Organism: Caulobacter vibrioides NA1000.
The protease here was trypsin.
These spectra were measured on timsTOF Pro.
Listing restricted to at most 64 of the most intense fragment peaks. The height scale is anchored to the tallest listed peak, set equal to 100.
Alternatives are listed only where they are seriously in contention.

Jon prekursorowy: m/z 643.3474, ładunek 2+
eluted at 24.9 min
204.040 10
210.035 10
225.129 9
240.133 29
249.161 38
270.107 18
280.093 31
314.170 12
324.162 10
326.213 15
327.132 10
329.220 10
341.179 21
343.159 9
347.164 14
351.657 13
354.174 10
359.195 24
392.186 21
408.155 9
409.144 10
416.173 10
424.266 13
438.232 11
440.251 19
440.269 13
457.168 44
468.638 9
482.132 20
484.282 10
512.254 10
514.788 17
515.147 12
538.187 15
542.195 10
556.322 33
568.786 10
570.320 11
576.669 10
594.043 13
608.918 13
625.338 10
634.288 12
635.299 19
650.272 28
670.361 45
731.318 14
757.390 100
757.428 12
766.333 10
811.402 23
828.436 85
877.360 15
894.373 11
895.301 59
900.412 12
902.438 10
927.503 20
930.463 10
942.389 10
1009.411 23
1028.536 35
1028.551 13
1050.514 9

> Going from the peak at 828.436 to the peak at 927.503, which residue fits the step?
Gap: 99.067 | Match: valine (V) | Residue mass: 99.068

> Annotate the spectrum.
- y5, 556.32
- y6, 670.36
- y7, 757.39
- y8, 828.44
- y9, 927.50
- y10, 1028.55
- y10(2+), 514.79
- b4, 359.20
- y8-17, 811.40
- b3-18, 240.13
- b4-18, 341.18
- b5-18, 440.25

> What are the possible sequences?
#1 GTVTVASNGPLNR	almost certain, 99%

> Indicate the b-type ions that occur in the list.
b4.

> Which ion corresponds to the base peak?
Ion: y7. m/z: 757.390. Corresponds to the last 7 residues (SNGPLNR), charge 1+.

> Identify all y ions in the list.
y5, y6, y7, y8, y9 and y10.